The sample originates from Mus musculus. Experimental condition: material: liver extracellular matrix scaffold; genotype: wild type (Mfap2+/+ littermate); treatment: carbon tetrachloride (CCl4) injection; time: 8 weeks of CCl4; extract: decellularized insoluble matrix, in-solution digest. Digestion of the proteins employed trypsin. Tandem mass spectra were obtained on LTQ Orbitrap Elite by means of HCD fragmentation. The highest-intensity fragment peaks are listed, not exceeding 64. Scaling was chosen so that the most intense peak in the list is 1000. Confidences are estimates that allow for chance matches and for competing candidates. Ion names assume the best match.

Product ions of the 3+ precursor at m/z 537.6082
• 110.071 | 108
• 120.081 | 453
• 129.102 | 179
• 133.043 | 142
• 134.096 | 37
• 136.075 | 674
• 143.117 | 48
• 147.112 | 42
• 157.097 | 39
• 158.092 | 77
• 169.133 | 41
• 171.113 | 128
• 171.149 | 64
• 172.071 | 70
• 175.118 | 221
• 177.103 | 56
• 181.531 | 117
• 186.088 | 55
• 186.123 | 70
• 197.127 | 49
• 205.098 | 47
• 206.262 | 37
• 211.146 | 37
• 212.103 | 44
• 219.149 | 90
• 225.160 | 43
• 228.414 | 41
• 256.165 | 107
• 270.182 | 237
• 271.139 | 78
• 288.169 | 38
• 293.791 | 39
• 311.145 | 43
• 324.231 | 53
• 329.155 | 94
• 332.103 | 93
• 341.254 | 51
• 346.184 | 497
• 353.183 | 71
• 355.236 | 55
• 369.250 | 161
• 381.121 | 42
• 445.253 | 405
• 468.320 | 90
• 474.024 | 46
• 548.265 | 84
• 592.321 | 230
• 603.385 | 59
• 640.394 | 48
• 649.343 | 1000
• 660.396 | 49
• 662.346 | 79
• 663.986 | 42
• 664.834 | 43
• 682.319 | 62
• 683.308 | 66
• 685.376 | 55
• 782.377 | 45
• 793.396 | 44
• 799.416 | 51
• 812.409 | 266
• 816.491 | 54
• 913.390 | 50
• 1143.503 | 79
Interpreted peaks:
175.118	y1+ +R
346.184	y3+ +GN
445.253	y4+ +V
592.321	y5+ +F
649.343	y6+ +G
812.409	y7+ +Y
1143.503	y10+ +GNC(cam)
171.113	b2+ +IG
270.182	b3+ +V
369.250	b4+ +V
468.320	b5+ +V
799.416	b8+ +GNC(cam)
158.092	y1-NH3+
329.155	y3-NH3+
143.117	a2+
341.254	a4+
129.102	internal GV-CO
157.097	internal GV
172.071	internal GN
177.103	internal GF-CO
205.098	internal GF
256.165	internal GVV
271.139	internal VGN
332.103	internal GNC(cam)
355.236	internal GVVV
381.121	internal C(cam)YG
120.081	immonium F
133.043	immonium C(cam)
136.075	immonium Y
Interpretation: IGVVVGNC(cam)YGFVGNR (confident)
Modified residues: carbamidomethylation on C8
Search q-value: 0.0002
From protein: Peroxisomal bifunctional enzyme (Ehhadh, Q9DBM2)